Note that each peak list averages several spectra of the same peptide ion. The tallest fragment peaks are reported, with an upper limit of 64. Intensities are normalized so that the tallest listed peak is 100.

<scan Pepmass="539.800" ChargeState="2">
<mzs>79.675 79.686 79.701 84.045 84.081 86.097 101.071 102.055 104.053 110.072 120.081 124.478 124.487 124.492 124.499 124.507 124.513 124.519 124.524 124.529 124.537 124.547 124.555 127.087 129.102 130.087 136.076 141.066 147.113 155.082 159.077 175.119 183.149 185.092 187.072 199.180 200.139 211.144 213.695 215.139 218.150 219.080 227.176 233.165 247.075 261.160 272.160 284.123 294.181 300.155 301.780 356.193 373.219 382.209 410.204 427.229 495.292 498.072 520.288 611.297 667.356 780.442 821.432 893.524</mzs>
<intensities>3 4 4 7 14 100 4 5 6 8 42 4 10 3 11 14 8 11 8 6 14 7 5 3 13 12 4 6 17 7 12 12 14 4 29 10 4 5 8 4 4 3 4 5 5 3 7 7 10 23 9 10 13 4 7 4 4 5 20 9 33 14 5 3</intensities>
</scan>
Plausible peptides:
- PGEVAFFIAK 0.90
Modified residues: none
Chemical formula: C53H79N11O13
Calculated monoisotopic mass: 1077.5859 Da
Explained intensity: 38%
Bond coverage: 4 of 9
From protein: Chromosomal replication initiator protein DnaA (dnaA, P03004)
Species: Escherichia coli
Order not shown by the fragments: P1-G2, V4-I8
Fragment assignments:
m/z 84.045: imm. E-H2O
m/z 84.081: imm. K-NH3
m/z 86.097: imm. L/I
m/z 102.055: imm. E
m/z 120.081: imm. F
m/z 127.087: a(2)
m/z 129.102: y(1)-H2O
m/z 130.087: y(1)-NH3
m/z 147.113: y(1)
m/z 155.082: b(2)
m/z 200.139: y(2)-H2O
m/z 218.150: y(2)
m/z 284.123: b(3)
m/z 300.155: internal EVA

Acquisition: Biological source: Escherichia coli. Dissociation method: HCD.